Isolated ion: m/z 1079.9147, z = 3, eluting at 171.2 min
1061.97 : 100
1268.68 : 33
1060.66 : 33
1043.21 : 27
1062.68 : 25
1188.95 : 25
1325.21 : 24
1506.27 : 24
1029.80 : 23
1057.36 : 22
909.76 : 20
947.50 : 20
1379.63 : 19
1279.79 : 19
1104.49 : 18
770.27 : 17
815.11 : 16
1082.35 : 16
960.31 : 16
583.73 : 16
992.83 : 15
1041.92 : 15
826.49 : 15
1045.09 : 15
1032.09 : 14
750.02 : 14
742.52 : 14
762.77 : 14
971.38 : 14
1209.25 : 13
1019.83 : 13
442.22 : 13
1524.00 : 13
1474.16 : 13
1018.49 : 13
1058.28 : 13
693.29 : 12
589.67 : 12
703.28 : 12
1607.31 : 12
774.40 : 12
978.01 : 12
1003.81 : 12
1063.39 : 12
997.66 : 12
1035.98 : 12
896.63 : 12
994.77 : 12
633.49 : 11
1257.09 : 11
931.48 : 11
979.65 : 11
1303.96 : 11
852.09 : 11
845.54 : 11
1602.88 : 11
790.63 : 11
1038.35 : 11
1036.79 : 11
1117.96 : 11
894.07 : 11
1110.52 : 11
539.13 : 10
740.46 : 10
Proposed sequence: N(deam)IPGVQVTTAQGLNVLDITNADSLVITEAAAK
Reliability: very weak
Other candidates: NIPGVQ(deam)VTTAQGLNVLDITNADSLVITEAAAK (very weak); NIPGVQVTTAQGLNVLDITN(deam)ADSLVITEAAAK (very weak)
Explained peaks for the first candidate:
703.28 y7
979.65 y19^2
1035.98 y20^2
1060.66 b21^2
1110.52 b11
1325.21 b26^2

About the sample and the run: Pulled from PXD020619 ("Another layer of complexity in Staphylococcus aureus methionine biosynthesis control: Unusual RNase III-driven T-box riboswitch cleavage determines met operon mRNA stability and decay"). Origin (species): Staphylococcus aureus subsp. aureus str. Newman. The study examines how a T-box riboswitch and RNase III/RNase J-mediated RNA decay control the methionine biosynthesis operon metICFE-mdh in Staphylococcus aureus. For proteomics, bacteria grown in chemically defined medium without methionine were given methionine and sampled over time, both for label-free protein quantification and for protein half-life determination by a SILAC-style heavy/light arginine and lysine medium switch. Protein digestion was performed with trypsin. For these spectra the fragmentation method was CID. Fragments were measured at unit resolution, so match them within 0.5 m/z.